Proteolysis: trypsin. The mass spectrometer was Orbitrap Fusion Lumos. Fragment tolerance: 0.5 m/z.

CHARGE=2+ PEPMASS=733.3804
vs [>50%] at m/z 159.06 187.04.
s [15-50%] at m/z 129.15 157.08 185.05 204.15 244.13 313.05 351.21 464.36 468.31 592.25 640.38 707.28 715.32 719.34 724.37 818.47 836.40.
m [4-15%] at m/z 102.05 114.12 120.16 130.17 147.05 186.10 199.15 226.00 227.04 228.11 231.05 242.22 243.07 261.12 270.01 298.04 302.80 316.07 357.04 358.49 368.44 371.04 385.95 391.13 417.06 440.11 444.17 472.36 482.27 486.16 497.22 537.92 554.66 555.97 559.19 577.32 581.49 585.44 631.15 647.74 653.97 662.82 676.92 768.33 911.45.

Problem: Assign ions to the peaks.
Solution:
  159.06 a2
  187.04 b2
  204.15 y2
  129.15 y1-H2O
  351.21 y3
  640.38 y11++
  464.36 y4
  707.28 y6
  836.40 y7
  592.25 y5
  724.37 p-H2O++
  316.07 b3
  147.05 y1
  298.04 b3-H2O
  120.16 imm. F

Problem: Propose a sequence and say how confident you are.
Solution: SVESNIEDKIFGK
Certainty: 99%
Other contenders: nothing close

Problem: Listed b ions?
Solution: b2 and b3.

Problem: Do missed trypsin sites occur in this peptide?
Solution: 1, after K9.

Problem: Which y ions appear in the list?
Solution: y1, y2, y3, y4, y5, y6, y7 and y11.

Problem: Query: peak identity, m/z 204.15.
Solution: mz=204.15; ion=y2; description=the last 2 residues (GK), charge 1+